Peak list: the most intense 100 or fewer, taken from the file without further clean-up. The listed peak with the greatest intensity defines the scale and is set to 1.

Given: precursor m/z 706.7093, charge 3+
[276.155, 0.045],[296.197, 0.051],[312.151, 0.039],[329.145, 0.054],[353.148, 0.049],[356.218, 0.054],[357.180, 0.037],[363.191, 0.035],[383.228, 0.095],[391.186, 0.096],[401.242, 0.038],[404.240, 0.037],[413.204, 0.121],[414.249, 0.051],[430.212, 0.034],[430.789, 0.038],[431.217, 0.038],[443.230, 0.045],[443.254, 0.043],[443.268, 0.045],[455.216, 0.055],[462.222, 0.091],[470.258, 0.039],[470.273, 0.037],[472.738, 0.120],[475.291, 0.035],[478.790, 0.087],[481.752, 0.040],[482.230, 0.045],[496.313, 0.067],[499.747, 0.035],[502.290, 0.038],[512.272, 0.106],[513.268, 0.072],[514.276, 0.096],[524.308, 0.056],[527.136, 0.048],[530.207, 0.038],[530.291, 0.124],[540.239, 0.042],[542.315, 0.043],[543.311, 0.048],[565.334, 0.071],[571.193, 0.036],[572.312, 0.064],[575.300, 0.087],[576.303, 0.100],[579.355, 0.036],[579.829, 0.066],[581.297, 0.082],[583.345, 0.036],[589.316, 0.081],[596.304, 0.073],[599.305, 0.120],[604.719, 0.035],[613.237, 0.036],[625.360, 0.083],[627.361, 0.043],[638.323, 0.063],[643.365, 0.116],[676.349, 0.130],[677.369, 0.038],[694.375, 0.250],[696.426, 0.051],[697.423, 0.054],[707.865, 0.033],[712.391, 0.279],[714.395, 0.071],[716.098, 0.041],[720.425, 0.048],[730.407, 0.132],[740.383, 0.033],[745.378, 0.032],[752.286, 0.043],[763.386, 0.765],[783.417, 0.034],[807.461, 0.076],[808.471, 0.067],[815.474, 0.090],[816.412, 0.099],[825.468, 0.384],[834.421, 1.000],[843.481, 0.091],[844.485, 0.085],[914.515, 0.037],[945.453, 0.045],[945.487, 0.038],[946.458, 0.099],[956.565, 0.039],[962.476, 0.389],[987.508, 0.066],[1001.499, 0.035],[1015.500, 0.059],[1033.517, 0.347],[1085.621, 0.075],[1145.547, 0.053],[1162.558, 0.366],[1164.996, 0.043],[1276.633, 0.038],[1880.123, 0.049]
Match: LESTVLSILEAQASTLADEK
Probability: 99%
Not ruled out: none close
Calculated monoisotopic mass: 2117.1103 Da
Mass error: -2.0 ppm
Matched intensity: 61%
Bonds covered: 15 of 19
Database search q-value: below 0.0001
Protein: Protein piccolo (PCLO, Q9Y6V0)
Order taken from the database: L1-T4, E19-K20
Interpreted peaks: 276.155: y2, 312.151: b3-H2O, 329.145: internal EAQ, 356.218: internal ILE, 391.186: y3, 401.242: internal STVL, 413.204: b4-H2O, 431.217: b4, 462.222: y4, 472.738: y9-H2O 2+, 481.752: y9 2+, 502.290: a5, 512.272: b5-H2O, 530.291: b5, 575.300: y5, 625.360: b6-H2O, 638.323: y12 2+, 643.365: b6, 676.349: y6, 712.391: b7-H2O, 730.407: b7, 745.378: y7-H2O, 763.386: y7, 816.412: y8-H2O, 825.468: b8-H2O, 834.421: y8, 843.481: b8, 844.485: b8 isotope, 945.453: y9-NH3, 956.565: b9, 962.476: y9, 1015.500: y10-H2O, 1033.517: y10, 1085.621: b10, 1145.547: y11-NH3, 1162.558: y11

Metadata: The biological material was derived from Homo sapiens. Sample details: material: cerebral cortex; clinical group: chronic traumatic encephalopathy; extract: sarkosyl-insoluble fraction. The peptides result from digestion with trypsin. For these measurements the instrument was timsTOF Pro.